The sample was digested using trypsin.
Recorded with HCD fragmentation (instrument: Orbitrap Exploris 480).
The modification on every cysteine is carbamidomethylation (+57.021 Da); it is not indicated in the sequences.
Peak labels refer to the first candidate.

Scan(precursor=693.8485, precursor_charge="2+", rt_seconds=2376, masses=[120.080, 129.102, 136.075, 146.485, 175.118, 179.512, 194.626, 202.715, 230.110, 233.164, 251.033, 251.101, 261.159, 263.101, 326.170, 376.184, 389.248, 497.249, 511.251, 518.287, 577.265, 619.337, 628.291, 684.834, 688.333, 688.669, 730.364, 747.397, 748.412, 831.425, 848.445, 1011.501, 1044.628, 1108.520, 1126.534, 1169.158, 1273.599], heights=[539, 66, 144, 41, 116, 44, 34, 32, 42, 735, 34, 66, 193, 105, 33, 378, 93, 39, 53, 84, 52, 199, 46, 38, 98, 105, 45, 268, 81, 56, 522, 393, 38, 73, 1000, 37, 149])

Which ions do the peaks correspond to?
y1 +R at 175.118, y3 +TL at 389.248, y4 +E at 518.287, y5 +T at 619.337, y6 +Q at 747.397, y7 +T at 848.445, y8 +Y at 1011.501, y9 +D at 1126.534, y10 +F at 1273.599, b2 +LF at 261.159, b3 +D at 376.184, y6-NH3 at 730.364, y7-NH3 at 831.425, y8-H2O 2+ at 497.249, y9-H2O at 1108.520, y10-H2O 2+ at 628.291, a2 at 233.164, precursor-H2O 2+ at 684.834, internal FD at 263.101, F immonium at 120.080, Y immonium at 136.075

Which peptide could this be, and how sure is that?
LFDYTQTETLR (confidence 0.99)

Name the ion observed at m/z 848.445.
Peak m/z 848.445 -> y7: the last 7 residues (TQTETLR), charge 1+.

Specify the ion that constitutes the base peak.
What appears at m/z 1126.534 is y9, namely the last 9 residues (DYTQTETLR), charge 1+.